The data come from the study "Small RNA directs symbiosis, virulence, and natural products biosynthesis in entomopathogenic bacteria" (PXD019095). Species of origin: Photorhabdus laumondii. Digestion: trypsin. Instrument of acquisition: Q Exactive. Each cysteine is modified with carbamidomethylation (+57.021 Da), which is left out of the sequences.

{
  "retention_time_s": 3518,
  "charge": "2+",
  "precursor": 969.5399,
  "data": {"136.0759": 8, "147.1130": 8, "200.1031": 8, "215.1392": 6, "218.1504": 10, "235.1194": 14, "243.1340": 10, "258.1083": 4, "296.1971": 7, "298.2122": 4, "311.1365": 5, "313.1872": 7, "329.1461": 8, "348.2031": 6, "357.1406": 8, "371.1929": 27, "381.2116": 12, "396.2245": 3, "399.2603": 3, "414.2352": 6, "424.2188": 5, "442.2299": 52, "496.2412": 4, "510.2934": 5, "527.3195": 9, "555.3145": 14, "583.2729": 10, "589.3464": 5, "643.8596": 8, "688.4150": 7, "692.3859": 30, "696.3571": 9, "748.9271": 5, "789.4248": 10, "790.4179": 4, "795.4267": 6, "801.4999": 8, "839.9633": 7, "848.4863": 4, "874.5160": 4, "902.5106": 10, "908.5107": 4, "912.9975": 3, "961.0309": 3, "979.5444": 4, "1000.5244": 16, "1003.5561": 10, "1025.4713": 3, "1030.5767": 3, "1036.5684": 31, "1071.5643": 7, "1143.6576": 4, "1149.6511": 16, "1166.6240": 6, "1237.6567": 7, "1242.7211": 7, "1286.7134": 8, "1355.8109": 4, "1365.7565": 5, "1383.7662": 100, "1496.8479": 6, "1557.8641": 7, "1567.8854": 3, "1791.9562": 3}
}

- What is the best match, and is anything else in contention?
  #1 IEQALPHIGALVLSDYAK, probability 0.99

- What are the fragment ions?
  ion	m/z
y1	147.1130
y2	218.1504
y3	381.2116
y4	496.2412
y5	583.2729
y6	696.3571
y7	795.4267
y8	908.5107
y9	979.5444
y10	1036.5684
y11	1149.6511
y12	1286.7134
y12^2	643.8596
y13	1383.7662
y13^2	692.3859
y14	1496.8479
y14^2	748.9271
y15	1567.8854
y17^2	912.9975
b2	243.1340
b3	371.1929
b4	442.2299
b5	555.3145
b7	789.4248
b8	902.5106
b10	1030.5767
b11	1143.6576
b12	1242.7211
b13	1355.8109
b15	1557.8641
b17	1791.9562
y13-H2O	1365.7565
y16-NH3^2	839.9633
b4-H2O	424.2188
a2	215.1392
a4	414.2352
a5	527.3195
a8	874.5160
precursor-NH3^2	961.0309
internal-QA	200.1031
internal-PH	235.1194
internal-EQ	258.1083
internal-EQA-H2O	311.1365
internal-QAL	313.1872
internal-EQA	329.1461
internal-LPH	348.2031
internal-PHIGAL	589.3464
immonium Y	136.0759
b7 M+1	790.4179

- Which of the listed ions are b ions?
  b2, b3, b4, b5, b7, b8, b10, b11, b12, b13, b15 and b17.

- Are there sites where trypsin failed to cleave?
  Zero.

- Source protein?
  Bifunctional protein HldE (hldE, Q7N0C3), residues 137 to 154.